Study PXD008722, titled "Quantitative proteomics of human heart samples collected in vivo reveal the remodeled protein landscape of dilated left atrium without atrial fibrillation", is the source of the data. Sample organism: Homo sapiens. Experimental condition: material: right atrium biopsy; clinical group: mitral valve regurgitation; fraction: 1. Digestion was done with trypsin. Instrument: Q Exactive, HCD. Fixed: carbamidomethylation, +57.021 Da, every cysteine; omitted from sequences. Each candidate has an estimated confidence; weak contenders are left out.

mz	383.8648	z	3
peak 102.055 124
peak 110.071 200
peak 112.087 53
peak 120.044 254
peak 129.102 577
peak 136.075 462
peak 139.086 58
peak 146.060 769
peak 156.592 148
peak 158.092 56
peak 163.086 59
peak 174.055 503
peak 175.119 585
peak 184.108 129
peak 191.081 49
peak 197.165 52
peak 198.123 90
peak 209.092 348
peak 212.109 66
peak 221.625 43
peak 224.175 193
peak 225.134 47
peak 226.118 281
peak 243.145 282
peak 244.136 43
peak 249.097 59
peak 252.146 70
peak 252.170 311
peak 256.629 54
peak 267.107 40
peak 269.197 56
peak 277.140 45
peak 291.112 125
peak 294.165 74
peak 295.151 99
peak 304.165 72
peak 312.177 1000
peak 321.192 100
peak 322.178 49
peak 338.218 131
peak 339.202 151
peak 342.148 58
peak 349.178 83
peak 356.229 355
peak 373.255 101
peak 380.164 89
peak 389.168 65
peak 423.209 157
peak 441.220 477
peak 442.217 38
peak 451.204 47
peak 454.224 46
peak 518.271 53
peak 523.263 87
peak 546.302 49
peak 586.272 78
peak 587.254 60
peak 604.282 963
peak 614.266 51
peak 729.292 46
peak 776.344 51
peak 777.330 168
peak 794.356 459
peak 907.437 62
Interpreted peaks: 312.177 -> y2; 604.282 -> y4; 175.119 -> y1; 441.220 -> y3; 136.075 -> immonium Y; 794.356 -> y5; 356.229 -> b3; 243.145 -> b2; 226.118 -> b2-NH3; 110.071 -> immonium H; 777.330 -> y5-NH3; 423.209 -> y3-H2O; 339.202 -> b3-NH3; 156.592 -> y2++; 338.218 -> b3-H2O; 102.055 -> immonium E; 295.151 -> y2-NH3; 586.272 -> y4-H2O; 294.165 -> y2-H2O; 304.165 -> int(IW[Trp->Kynurenin]); 212.109 -> y3-H2O++; 389.168 -> y5-NH3++; 907.437 -> y6; 587.254 -> y4-NH3; 249.097 -> int(EH-H2O); 158.092 -> y1-NH3; 112.087 -> immonium R-NH3; 518.271 -> y7++; 776.344 -> y5-H2O; 546.302 -> b4; 225.134 -> b2-H2O; 454.224 -> y6++; 267.107 -> int(EH)
Possible sequences:
1. NKIW[Trp->Kynurenin]YEHR - highly likely
Mods: oxidation to kynurenine on W4 | Elemental formula: C52H76N16O14 | Monoisotopic mass: 1148.5727 Da | Precursor error: -0.1 ppm | Bonds covered: 7 of 7 | Observed mass: 1148.573 Da | Order taken from the database: none